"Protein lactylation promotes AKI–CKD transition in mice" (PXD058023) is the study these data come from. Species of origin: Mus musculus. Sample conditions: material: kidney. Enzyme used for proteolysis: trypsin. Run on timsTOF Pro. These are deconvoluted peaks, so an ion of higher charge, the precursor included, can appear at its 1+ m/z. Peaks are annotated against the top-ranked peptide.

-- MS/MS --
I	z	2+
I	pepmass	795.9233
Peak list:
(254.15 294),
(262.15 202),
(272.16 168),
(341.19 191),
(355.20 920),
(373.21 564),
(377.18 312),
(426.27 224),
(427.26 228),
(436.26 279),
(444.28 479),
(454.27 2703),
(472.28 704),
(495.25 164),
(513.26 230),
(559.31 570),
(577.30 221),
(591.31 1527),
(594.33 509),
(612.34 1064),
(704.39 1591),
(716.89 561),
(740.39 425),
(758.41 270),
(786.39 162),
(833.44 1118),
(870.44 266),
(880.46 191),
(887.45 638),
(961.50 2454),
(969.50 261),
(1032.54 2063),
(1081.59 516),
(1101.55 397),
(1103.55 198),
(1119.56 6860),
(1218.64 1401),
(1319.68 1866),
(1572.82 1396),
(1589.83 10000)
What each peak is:
262.15	y2+
377.18	y3+
591.31	y4+
704.39	y5+
833.44	y6+
961.50	y7+
1032.54	y8+
1119.56	y9+
1218.64	y10+
1319.68	y11+
716.89	y12++
272.16	b3+
373.21	b4+
472.28	b5+
559.31	b6+
758.41	b8+
887.45	b9+
1101.55	y9-H2O+
254.15	b3-H2O+
355.20	b4-H2O+
454.27	b5-H2O+
612.34	b7-H2O+
740.39	b8-H2O+
444.28	a5+
Proposed sequence: GTITVSAQELK(hib)DSR
Certainty: 90%
Error: +3.8 ppm | Backbone bonds with an ion: 11 of 13 | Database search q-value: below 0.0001 | From protein: Copine-1 (Cpne1, Q8C166) | Order taken from the database: G1-T2, S13-R14